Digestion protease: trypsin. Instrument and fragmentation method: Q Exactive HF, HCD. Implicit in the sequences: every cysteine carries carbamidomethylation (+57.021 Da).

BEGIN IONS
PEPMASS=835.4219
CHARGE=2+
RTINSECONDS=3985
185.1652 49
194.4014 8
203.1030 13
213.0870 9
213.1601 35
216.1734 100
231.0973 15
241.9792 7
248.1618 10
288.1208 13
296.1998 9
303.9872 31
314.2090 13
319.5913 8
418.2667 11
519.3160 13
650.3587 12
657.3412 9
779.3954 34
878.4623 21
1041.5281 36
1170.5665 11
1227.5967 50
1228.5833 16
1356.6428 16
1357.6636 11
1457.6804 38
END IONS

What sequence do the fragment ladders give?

For precursor m/z 835.4219 and charge 2+: neutral mass 1668.829 Da.

Stepping through the y ions from the C-terminus, beginning from water plus a proton (19.018):
y2 248.1618: +229.1440 = a gap that fits K + T (order open)
y4 418.2667: +170.1049 = a gap that fits A + V, or G + L/I (order open)
y5 519.3160: +101.0493 = T
y6 650.3587: +131.0427 = M
y7 779.3954: +129.0367 = E
y8 878.4623: +99.0669 = V
y9 1041.5281: +163.0658 = Y
y10 1170.5665: +129.0384 = E
y11 1227.5967: +57.0302 = G
y12 1356.6428: +129.0461 = E
y13 1457.6804: +101.0376 = T
From the last y ion up to MH+: 212.16 = a gap that fits L/I + V (order open)

Reading the b ions from the N-terminus, with a proton (1.007) as the start:
b2 213.1601: +212.1528 = a gap that fits L/I + V (order open)
b3 314.2090: +101.0489 = T

So far the sequence reads {212.1528}TEGEYVEMT{170.1049}{229.1440}, with masses in place of the unread parts.

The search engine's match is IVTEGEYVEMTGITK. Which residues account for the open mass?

Gap 212.1528 -> IV (212.152)
Gap 170.1049 -> GI (170.106)
Gap 229.1440 -> TK (229.143)
The peptide's calculated mass is 1668.828 Da.

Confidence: near certain
Matched peaks:
y2 +TK	248.1618
y4 +GI	418.2667
y5 +T	519.3160
y6 +M	650.3587
y7 +E	779.3954
y8 +V	878.4623
y9 +Y	1041.5281
y10 +E	1170.5665
y11 +G	1227.5967
y12 +E	1356.6428
y13 +T	1457.6804
b2 +IV	213.1601
b3 +T	314.2090
b3-H2O	296.1998
a2	185.1652
int(TE-CO)	203.1030
int(TE-H2O)	213.0870
int(TE)	231.0973
int(TEG)	288.1208